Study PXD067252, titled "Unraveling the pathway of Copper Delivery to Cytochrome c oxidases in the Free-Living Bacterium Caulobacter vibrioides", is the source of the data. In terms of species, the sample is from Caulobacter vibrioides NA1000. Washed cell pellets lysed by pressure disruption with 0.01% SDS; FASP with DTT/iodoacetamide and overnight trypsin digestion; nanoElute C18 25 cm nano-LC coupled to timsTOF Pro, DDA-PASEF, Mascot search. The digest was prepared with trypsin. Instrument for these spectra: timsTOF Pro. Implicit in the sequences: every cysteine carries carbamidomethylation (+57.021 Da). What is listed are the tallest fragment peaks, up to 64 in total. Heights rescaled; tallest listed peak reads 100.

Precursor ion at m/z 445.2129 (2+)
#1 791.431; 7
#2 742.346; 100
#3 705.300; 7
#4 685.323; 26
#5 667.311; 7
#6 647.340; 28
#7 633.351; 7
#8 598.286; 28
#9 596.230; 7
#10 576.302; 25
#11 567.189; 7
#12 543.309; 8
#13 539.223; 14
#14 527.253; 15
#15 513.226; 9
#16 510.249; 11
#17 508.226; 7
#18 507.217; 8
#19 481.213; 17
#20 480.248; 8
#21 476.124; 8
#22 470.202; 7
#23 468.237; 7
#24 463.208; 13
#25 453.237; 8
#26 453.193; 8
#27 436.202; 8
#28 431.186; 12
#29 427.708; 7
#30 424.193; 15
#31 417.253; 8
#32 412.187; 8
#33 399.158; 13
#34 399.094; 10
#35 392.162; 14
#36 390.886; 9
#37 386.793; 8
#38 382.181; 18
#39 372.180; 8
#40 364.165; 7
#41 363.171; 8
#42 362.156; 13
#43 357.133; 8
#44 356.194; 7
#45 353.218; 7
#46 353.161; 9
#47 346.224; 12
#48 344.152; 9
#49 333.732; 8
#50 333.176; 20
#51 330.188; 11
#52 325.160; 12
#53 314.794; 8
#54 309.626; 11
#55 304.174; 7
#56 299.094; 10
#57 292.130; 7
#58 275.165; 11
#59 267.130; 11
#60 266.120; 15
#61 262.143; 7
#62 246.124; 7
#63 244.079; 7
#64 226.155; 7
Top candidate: FGSAGHADK
Confidence in the match: high
PTMs: none
Chemical formula: C38H56N12O13
Calculated monoisotopic mass: 888.4090 Da
Mass error: +2.5 ppm
Cleavages seen: 6 of 8
Species: Caulobacter vibrioides
Labelled peaks: 742.35 is y8, 598.29 is y6, 685.32 is y7, 333.18 is y3, 527.25 is y5, 363.17 is b4, 436.20 is parent-H2O(2+), 262.14 is y2, 292.13 is b3, 667.31 is y7-H2O